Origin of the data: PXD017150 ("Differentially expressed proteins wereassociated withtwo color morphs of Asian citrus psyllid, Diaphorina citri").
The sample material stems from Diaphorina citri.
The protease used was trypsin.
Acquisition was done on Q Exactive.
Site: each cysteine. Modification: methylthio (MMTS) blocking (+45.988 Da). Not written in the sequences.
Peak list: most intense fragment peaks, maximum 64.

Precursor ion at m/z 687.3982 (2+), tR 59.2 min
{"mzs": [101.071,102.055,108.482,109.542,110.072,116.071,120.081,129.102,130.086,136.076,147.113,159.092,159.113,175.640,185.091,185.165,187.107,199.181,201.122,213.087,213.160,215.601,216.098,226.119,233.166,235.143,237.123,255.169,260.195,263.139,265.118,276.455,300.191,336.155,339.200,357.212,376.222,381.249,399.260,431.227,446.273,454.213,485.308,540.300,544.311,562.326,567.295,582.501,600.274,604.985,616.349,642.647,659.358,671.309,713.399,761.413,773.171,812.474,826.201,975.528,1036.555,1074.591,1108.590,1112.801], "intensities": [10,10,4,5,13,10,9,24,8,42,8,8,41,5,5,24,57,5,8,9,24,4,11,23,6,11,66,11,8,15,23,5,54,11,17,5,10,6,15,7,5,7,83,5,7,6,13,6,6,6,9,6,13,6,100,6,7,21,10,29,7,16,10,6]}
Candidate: SVIVYVPMPQLK
Estimated confidence: confident, 99%
Mods: none | Elemental formula: C65H108N14O16S | Monoisotopic mass: 1372.7788 Da | Matched intensity: 67% | Bond coverage: 9 of 11 | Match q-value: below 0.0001 | Measured neutral mass: 1372.782 Da | Residues the ladder does not order: S1-V2, P9-Q10
Fragment matches: {"y1": 147.113, "y2": 260.195, "y4": 485.308, "y5": 616.349, "y6": 713.399, "y7": 812.474, "y8": 975.528, "y9": 1074.591, "b2": 187.107, "b3": 300.191, "b4": 399.260, "b5": 562.326, "y1-H2O": 129.102, "y1-NH3": 130.086, "b4-H2O": 381.249, "b5-H2O": 544.311, "a2": 159.113, "VI-CO internal": 185.165, "VI internal": 213.160, "PQ internal": 226.119, "VY-CO internal": 235.143, "VY internal": 263.139, "PQL internal": 339.200, "IVY internal": 376.222, "PMPQ internal": 454.213, "PMPQL internal": 567.295, "imm(Q)": 101.071, "imm(Y)": 136.076}